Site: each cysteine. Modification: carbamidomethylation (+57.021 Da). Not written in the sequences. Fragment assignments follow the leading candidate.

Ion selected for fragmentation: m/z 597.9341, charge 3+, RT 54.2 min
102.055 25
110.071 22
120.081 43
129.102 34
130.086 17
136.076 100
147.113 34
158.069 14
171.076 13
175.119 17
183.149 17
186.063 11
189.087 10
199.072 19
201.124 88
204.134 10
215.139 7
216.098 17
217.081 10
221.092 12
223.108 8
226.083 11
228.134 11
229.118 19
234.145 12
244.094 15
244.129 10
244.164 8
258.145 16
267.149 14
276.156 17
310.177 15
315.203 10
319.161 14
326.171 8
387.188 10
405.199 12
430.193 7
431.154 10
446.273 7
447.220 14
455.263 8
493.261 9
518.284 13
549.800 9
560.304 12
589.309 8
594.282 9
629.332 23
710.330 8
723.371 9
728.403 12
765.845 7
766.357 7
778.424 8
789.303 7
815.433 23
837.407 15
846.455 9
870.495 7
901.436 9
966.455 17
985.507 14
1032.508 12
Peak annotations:
y1 +K 147.113
y2 +E 276.156
y3 +E 405.199
y4 +I 518.284
y11++ 710.330
b2 +NE 244.094
y1-H2O 129.102
y1-NH3 130.086
y2-H2O 258.145
y3-H2O 387.188
y12-H2O++ 765.845
b2-H2O 226.083
a2 216.098
imm E 102.055
imm H 110.071
imm F 120.081
Likeliest peptide: NEECDHTQFLIEEK
Conf.: firm
Chemical formula: C75H114N20O29S
Calculated mass: 1790.7781 Da
Precursor error: +1.3 ppm
Intensity explained: 30%
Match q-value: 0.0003
Stretches of unproven order: N1-E2, C4-L10
Probably co-isolated: DIENYIQDGK (2+, m/z 597.78): y2 204.134, b2 229.118, y3 319.161, y4 447.220, y5 560.304, y6 723.371, y7 837.407, y8 966.455

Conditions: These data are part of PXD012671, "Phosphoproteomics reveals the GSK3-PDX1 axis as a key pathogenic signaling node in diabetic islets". Organisms in this study: Homo sapiens and Mus musculus. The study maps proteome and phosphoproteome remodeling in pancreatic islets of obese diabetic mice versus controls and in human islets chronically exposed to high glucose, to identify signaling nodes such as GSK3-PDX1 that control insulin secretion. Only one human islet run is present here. Sample conditions: material: pancreatic islets. The digest was prepared with trypsin. These are HCD spectra acquired on Q Exactive.